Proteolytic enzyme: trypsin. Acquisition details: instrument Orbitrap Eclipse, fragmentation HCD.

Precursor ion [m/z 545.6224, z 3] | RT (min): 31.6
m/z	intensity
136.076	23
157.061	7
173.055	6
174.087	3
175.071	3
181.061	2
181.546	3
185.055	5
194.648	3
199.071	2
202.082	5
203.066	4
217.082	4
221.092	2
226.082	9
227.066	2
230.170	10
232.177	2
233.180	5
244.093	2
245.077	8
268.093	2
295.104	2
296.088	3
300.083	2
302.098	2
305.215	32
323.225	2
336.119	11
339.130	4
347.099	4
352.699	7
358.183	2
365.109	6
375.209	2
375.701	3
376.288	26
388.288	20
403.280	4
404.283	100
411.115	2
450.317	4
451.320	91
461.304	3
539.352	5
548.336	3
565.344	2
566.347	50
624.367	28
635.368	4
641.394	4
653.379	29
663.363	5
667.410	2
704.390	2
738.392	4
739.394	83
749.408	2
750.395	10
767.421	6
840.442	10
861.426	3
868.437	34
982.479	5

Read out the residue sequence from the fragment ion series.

With m/z 545.6224 and charge 3+, the precursor has a neutral mass of 1633.845 Da.

y series (read from the C-terminus; start 19.018, water plus a proton):
y1 451.320: +432.302 = K(+304.21)
y2 566.347: +115.027 = D
y3 653.379: +87.032 = S
y4 767.421: +114.042 = N
Last y ion to whole peptide (MH+): 867.43 = unidentified residues

b ions in order from the N-terminus, measured from a proton (1.007):
b1 404.283: +403.276 = V with the terminal +304.21
b3 624.367: +220.084 = a gap that may be G + Y (this step gives no order)
b4 739.394: +115.027 = D
b5 868.437: +129.043 = E
b6 982.479: +114.042 = N
MH+ - H2O - last b ion: 634.36 = unidentified residues

From these steps alone: [+304.2071]-V[220.084]DENSDK[+304.2071].

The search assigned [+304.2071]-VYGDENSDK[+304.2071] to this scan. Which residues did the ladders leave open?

YG weighs 220.085, for the gap of 220.084.
The whole peptide comes to 1633.844 Da, against 1633.845 measured.

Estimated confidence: 99%
Identified fragments:
136.076  imm(Y)
173.055  internal GD
174.087  internal NS-CO
175.071  internal SD-CO
185.055  internal SD-H2O
202.082  internal NS
203.066  internal SD
217.082  internal DE-CO
221.092  internal YG
226.082  internal EN-H2O
227.066  internal DE-H2O
244.093  internal EN
245.077  internal DE
302.098  internal GDE
305.215  whole tag
336.119  internal YGD
375.209  y4-H2O++
375.701  y4-NH3++
376.288  a1
404.283  b1
451.320  y1
539.352  a2
548.336  y2-H2O
566.347  y2
624.367  b3
635.368  y3-H2O
653.379  y3
739.394  b4
749.408  y4-H2O
750.395  y4-NH3
767.421  y4
840.442  a5
868.437  b5
982.479  b6